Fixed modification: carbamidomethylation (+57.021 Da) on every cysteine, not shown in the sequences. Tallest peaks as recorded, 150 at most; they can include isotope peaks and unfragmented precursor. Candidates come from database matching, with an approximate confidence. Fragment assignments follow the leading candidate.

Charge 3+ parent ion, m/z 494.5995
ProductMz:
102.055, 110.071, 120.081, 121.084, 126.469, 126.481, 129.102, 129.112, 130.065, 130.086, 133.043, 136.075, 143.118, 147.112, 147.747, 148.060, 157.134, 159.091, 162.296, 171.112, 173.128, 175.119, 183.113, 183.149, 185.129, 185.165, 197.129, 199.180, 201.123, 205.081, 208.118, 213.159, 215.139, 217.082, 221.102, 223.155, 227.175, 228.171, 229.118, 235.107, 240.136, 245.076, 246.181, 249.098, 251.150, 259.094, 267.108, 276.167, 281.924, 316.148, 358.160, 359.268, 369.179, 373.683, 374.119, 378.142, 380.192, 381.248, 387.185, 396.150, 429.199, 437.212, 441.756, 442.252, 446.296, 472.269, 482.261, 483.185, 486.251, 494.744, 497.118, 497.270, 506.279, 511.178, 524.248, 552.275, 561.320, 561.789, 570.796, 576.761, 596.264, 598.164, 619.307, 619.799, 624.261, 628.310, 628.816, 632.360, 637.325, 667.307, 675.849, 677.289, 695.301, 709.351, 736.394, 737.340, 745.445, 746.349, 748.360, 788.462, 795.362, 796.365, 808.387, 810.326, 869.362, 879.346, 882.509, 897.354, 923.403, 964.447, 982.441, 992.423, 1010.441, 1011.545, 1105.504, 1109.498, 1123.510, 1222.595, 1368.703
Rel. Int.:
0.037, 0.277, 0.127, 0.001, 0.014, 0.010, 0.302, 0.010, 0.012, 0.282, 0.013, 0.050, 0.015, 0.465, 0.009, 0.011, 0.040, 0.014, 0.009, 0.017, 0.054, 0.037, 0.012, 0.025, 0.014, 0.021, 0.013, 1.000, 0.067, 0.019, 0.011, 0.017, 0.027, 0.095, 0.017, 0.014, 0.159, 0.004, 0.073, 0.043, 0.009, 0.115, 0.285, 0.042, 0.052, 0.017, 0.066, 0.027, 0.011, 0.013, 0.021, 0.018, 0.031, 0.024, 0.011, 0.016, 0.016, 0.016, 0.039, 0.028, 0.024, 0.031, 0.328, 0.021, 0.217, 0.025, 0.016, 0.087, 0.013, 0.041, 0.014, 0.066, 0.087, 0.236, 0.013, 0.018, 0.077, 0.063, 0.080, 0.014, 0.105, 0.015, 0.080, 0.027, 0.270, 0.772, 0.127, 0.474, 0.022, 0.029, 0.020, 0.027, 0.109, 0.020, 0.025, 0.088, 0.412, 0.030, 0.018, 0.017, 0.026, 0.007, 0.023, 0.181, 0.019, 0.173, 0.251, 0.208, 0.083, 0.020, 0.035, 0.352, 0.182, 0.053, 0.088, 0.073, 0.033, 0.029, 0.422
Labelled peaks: 147.112: y1 +K, 246.181: y2 +V, 359.268: y3 +I, 446.296: y4 +S, 561.320: y5 +D, 632.360: y6 +A, 745.445: y7 +L, 882.509: y8 +H, 441.756: y8^2, 1011.545: y9 +E, 506.279: y9^2, 570.796: y10^2 +E, 628.310: y11^2 +D, 1368.703: y12 +I, 227.175: b2 +LI, 737.340: b6, 369.179: b6^2, 1123.510: b10, 129.102: y1-H2O, 130.086: y1-NH3, 228.171: y2-H2O, 215.139: y4-NH3^2, 497.270: y9-H2O^2, 561.789: y10-H2O^2, 619.307: y11-H2O^2, 619.799: y11-NH3^2, 675.849: y12-H2O^2, 1105.504: b10-H2O, 199.180: a2, 709.351: a6, 157.134: int. LA-CO, 173.128: int. SI-CO, 183.113: int. SI-H2O, 185.129: int. LA, 185.165: int. IV-CO, 201.123: int. SI, 213.159: int. IV, 217.082: int. DE-CO, 223.155: int. HL-CO, 229.118: int. ID, 245.076: int. DE, 249.098: int. EH-H2O, 251.150: int. HL, 259.094: int. EE, 267.108: int. EH, 316.148: int. DSI, 358.160: int. IDE, 374.119: int. DEE, 378.142: int. EEH-H2O, 380.192: int. EHL, 387.185: int. LADS, 396.150: int. EEH, 437.212: int. HLAD, 511.178: int. DEEH, 102.055: imm(E), 110.071: imm(H), 628.816: y11^2 iso1
Putative peptide: LIDEEHLADSIVK
Estimated probability: 99%
Modified residues: none
Calculated mass: 1480.7773 Da
Precursor mass error: -0.4 ppm
Explained intensity: 73%
Backbone bonds with an ion: 12 of 12
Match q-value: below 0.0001
Order not shown by the fragments: none

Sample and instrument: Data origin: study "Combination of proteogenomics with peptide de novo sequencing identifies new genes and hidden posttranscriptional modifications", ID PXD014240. The sample under study is from Sordaria macrospora. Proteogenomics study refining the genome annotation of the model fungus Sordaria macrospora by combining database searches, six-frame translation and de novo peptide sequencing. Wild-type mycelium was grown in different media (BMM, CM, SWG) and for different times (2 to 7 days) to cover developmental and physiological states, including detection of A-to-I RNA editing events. Sample conditions: strain: R19027 (wild type); genotype: wild type; genome: PRJNA391581; material: mycelium; time: 7 days; medium: BMM liquid medium; method: trypsin digestion, pH 8. Enzymatic digestion was performed using trypsin.